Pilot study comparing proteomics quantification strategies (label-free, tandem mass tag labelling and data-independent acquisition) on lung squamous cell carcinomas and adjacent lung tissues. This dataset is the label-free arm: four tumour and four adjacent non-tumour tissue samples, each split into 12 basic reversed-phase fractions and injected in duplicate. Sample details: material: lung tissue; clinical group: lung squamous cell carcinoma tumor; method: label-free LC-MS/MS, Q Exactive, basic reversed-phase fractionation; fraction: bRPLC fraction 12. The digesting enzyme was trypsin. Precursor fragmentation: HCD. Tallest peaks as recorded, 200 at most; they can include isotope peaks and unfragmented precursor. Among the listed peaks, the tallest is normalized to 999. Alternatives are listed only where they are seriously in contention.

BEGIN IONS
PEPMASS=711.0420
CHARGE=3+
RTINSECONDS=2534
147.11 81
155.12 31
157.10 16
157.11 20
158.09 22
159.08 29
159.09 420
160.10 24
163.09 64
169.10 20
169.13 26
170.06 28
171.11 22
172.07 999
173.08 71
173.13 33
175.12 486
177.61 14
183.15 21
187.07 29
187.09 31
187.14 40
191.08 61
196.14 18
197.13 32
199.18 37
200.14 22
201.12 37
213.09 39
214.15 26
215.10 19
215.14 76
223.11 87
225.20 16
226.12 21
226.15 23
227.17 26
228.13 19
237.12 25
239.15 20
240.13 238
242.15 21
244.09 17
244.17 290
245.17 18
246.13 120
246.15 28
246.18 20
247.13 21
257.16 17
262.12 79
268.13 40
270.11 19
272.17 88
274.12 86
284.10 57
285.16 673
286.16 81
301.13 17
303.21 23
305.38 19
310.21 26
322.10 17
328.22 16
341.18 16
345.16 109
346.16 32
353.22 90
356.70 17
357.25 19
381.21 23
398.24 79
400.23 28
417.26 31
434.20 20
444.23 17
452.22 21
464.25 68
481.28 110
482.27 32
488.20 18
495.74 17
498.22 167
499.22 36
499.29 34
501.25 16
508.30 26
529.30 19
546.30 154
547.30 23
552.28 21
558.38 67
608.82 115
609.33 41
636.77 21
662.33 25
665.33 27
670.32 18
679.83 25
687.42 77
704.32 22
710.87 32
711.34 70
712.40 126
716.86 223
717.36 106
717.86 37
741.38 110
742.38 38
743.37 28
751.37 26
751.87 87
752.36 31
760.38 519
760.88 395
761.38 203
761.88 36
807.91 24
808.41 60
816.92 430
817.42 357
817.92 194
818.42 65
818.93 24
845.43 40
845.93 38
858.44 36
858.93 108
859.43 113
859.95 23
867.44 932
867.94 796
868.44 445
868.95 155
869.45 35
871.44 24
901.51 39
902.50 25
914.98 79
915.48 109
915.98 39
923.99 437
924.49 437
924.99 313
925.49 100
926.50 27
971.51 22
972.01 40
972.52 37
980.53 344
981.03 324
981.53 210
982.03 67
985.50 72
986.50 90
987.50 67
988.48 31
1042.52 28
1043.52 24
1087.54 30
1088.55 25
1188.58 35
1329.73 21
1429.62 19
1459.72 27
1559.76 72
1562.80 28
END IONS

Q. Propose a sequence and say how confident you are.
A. (+43.01)-QLLTLSSELSQARDENKR (prob. 99%)

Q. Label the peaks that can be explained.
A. 175.12 [y(1)]; 303.21 [y(2)]; 417.26 [y(3)]; 546.30 [y(4)]; 552.28 [y(9)++]; 608.82 [y(10)++]; 716.86 [y(12)++]; 760.38 [y(13)++]; 816.92 [y(14)++]; 867.44 [y(15)++]; 923.99 [y(16)++]; 980.53 [y(17)++]; 172.07 [b(1)]; 285.16 [b(2)]; 398.24 [b(3)]; 499.29 [b(4)]; 915.48 [b(8)]; 157.11 [y(1)-H2O]; 158.09 [y(1)-NH3]; 400.23 [y(3)-NH3]; 871.44 [y(7)-NH3]; 751.37 [y(13)-H2O++]; 751.87 [y(13)-NH3++]; 807.91 [y(14)-H2O++]; 808.41 [y(14)-NH3++]; 858.44 [y(15)-H2O++]; 858.93 [y(15)-NH3++]; 914.98 [y(16)-H2O++]; 972.01 [y(17)-NH3++]; 268.13 [b(2)-NH3]; 381.21 [b(3)-NH3]; 481.28 [b(4)-H2O]; 257.16 [a(2)]; 173.13 [internal LS-CO]; 187.14 [internal LT-CO]; 197.13 [internal LT-H2O]; 199.18 [internal LL-CO]; 201.12 [internal LS]; 215.14 [internal LT]; 227.17 [internal LL]; 244.09 [internal EN]; 310.21 [internal LLT-H2O]; 328.22 [internal LLT]; 173.08 [b(1) isotope]; 286.16 [b(2) isotope]; 547.30 [y(4) isotope]; 609.33 [y(10)++ isotope]; 717.36 [y(12)++ isotope]; 717.86 [y(12)++ 2nd isotope]; 760.88 [y(13)++ isotope]; 761.38 [y(13)++ 2nd isotope]; 761.88 [y(13)++ 3rd isotope]; 817.42 [y(14)++ isotope]; 817.92 [y(14)++ 2nd isotope]; 818.42 [y(14)++ 3rd isotope]; 859.43 [y(15)-NH3++ isotope]; 867.94 [y(15)++ isotope]; 868.44 [y(15)++ 2nd isotope]; 868.95 [y(15)++ 3rd isotope]; 924.49 [y(16)++ isotope]; 924.99 [y(16)++ 2nd isotope]; 925.49 [y(16)++ 3rd isotope]; 972.52 [y(17)-NH3++ isotope]; 981.03 [y(17)++ isotope]; 981.53 [y(17)++ 2nd isotope]; 982.03 [y(17)++ 3rd isotope]

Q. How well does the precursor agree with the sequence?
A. The calculated value is m/z 711.0416, and the resulting error is +0.6 ppm.

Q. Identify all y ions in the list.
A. y1, y2, y3, y4, y9, y10, y12, y13, y14, y15, y16 and y17.

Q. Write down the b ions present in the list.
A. b1, b2, b3, b4 and b8.

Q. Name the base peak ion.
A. The peak at m/z 172.07 comes from b(1), that is, the first residue (Q), charge 1+.